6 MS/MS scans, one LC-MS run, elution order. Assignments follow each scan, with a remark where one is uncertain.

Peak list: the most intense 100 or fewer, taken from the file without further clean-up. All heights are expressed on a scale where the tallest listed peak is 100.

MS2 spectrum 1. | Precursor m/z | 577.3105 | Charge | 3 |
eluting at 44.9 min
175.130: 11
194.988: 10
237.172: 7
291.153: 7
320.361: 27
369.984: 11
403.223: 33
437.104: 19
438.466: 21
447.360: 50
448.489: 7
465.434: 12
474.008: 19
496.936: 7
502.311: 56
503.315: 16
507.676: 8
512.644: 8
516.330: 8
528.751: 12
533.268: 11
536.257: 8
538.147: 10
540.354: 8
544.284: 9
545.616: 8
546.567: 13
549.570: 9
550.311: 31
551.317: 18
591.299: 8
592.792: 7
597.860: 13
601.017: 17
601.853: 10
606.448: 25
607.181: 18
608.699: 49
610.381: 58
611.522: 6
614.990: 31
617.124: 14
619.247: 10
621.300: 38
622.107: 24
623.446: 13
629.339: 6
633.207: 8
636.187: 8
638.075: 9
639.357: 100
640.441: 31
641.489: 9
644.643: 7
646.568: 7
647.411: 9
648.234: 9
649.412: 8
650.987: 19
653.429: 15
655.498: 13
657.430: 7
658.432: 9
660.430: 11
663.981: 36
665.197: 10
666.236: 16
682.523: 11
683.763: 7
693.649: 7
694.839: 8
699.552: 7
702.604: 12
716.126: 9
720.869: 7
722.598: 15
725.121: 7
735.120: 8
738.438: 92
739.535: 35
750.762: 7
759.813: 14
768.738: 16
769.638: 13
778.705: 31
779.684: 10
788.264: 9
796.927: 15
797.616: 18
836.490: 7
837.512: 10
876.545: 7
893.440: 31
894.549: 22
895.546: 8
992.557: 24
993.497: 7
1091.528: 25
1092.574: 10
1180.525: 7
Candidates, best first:
1) HGNQIATNGVVHVIDR 80%
Ion assignments: y5 at 639.357, y6 at 738.438, y4 at 502.311, b6 at 621.300, y3 at 403.223, b9 at 893.440, b11 at 1091.528, y8 at 894.549, y4 isotope at 503.315, y15^2 at 796.927, y7 at 837.512, y10-NH3 at 1092.574, y8 isotope at 895.546, b14^2 at 720.869

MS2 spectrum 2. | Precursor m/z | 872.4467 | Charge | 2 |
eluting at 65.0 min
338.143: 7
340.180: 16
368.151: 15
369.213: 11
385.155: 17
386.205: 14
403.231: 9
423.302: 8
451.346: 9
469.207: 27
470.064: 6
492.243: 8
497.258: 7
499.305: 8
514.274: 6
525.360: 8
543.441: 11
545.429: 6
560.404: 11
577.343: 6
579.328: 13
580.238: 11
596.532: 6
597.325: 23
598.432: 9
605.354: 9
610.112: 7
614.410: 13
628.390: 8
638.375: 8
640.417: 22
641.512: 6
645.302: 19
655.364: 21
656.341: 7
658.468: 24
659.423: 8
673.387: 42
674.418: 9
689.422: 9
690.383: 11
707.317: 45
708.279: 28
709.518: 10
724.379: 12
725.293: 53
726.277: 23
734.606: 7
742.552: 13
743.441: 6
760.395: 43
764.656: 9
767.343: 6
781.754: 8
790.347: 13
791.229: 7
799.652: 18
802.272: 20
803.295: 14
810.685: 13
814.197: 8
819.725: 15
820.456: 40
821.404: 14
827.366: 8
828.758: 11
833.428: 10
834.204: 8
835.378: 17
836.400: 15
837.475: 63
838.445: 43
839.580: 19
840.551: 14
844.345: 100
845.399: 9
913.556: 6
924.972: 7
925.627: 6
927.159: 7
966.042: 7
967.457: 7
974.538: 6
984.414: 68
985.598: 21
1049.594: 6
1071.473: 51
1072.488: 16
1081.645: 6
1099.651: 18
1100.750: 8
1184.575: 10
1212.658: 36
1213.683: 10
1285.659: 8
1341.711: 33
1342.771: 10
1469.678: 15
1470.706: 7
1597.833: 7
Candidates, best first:
1) SQDKTLSLPELEQQQ 75%
Ion assignments: b7 at 760.395, b11 at 1212.658, b12 at 1341.711, b6-H2O at 655.364, y5 at 645.302, y11 at 1285.659, b6-NH3 at 656.341, b14 at 1597.833, y8-NH3 at 967.457

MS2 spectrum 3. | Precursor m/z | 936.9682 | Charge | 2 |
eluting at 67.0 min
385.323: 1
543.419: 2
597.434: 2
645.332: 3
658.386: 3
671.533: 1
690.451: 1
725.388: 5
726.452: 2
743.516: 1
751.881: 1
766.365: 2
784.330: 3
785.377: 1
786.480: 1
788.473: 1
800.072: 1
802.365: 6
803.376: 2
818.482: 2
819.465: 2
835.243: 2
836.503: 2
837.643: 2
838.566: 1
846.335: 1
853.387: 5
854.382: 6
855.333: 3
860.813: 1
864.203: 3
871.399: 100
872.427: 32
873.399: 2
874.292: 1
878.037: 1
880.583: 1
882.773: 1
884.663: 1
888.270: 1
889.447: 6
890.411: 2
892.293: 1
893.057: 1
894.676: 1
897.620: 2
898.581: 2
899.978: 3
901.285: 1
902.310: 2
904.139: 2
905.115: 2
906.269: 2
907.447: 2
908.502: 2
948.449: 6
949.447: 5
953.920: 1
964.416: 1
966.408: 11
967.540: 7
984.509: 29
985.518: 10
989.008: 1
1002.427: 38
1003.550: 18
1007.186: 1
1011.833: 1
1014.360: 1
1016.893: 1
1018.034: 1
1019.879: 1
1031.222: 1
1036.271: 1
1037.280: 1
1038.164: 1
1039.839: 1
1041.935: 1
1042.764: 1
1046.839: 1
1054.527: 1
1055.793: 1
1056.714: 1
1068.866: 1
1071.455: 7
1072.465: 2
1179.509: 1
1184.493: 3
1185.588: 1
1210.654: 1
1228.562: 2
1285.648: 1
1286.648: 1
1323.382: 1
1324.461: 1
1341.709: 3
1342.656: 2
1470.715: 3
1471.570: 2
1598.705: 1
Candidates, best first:
1) ESQDKTLSLPELEQQQ 55%
Ion assignments: y7 at 871.399, y15^2 at 872.427, y8 at 984.509, y8 isotope at 985.518, b8 at 889.447, b7 at 802.365, y7-NH3 at 854.382, y7-H2O at 853.387, y5 at 645.332, b12 at 1341.709, b13 at 1470.715, b11 at 1228.562, b7 isotope at 803.376, y11 at 1285.648, b7-NH3 at 785.377, y11 isotope at 1286.648, y9-NH3 at 1054.527

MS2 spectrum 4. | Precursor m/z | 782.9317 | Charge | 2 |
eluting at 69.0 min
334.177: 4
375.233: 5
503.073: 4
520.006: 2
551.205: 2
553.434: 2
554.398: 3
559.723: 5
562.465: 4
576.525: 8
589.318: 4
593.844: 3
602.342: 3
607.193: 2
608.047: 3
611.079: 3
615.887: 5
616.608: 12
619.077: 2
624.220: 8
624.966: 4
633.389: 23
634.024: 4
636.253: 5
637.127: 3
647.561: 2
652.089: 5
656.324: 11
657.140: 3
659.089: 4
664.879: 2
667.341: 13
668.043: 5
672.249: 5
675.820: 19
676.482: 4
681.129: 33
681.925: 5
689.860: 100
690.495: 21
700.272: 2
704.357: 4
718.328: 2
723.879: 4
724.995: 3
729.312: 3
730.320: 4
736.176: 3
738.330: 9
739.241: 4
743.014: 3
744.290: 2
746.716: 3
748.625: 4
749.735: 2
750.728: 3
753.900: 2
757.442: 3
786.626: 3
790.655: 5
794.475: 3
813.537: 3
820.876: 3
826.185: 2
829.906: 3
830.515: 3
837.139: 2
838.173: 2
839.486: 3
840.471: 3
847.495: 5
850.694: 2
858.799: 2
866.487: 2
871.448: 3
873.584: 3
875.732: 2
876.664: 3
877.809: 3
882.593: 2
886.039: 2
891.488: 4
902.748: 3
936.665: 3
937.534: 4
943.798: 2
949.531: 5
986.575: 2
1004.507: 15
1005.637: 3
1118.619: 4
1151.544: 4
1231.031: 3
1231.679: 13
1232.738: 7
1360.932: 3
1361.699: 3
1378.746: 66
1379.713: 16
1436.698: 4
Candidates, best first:
1) KNYRIDTINLFPA 30%
Ion assignments: b11^2 at 689.860, b11 at 1378.746, b10 at 1231.679, y12 at 1436.698, b9 at 1118.619, y3 at 334.177, b7 at 891.488, y7-H2O at 757.442, b11-NH3 at 1361.699, b8-H2O at 986.575

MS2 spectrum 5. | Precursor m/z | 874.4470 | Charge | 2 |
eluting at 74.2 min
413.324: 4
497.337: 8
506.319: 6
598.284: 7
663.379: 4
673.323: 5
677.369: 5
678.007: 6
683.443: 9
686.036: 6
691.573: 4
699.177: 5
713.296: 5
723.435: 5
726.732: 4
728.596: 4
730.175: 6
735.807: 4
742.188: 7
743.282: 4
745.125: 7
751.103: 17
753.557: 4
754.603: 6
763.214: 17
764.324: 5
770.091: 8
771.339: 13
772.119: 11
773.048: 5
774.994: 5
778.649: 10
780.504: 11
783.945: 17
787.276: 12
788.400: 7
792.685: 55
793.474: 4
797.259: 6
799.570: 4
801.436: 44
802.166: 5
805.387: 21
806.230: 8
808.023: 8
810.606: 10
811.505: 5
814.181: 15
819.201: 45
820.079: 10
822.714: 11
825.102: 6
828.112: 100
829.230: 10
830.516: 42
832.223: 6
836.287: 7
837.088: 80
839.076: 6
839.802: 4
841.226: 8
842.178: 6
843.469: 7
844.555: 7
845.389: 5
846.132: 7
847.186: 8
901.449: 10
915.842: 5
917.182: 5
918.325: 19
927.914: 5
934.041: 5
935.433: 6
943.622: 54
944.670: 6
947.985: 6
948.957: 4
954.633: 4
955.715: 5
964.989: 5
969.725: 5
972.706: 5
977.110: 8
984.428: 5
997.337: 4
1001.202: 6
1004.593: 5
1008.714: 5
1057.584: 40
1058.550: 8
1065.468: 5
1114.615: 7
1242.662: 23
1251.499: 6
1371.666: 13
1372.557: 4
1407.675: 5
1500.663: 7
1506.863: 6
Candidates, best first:
1) IQVRWFLNGQEETAG 80%
Ion assignments: b13^2 at 801.436, b8 at 1057.584, b10 at 1242.662, b11 at 1371.666, b4 at 497.337, b9 at 1114.615, y10 at 1065.468, y12 at 1407.675, b11-H2O^2 at 677.369

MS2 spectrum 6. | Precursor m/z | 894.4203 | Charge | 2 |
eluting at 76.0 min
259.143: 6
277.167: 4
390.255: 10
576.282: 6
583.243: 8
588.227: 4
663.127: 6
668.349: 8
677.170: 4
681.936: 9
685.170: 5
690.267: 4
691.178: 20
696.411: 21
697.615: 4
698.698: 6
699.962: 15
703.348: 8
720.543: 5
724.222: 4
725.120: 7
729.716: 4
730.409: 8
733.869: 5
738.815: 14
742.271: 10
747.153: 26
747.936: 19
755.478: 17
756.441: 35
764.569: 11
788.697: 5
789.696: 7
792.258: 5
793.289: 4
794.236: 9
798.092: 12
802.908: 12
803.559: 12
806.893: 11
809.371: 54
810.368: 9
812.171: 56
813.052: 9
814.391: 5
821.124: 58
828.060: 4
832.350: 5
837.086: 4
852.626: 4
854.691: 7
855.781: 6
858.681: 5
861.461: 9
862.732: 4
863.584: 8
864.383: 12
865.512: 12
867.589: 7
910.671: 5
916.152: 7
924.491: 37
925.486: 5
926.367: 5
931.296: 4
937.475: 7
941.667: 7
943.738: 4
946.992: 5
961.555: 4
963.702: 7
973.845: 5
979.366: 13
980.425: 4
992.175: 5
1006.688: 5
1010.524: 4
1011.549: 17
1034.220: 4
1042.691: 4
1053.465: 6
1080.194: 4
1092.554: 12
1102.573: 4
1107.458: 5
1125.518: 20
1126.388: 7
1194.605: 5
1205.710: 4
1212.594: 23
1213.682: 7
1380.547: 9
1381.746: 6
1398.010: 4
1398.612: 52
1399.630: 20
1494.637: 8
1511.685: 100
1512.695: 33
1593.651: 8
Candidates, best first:
1) GHPQYLLDSNSWIEE 50%
Ion assignments: b13 at 1511.685, b12 at 1398.612, b8 at 924.491, b13 isotope at 1512.695, b11 at 1212.594, b10 at 1125.518, b12 isotope at 1399.630, y8 at 979.366, y7 at 864.383, b5 at 583.243, b13-NH3 at 1494.637, y4 at 576.282, b8 isotope at 925.486

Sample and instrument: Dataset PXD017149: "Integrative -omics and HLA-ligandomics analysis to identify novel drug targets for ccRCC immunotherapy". Organism: Homo sapiens. The workflow contained no protease digestion step. Peptides were fragmented with CID and the spectra were recorded on LTQ Orbitrap.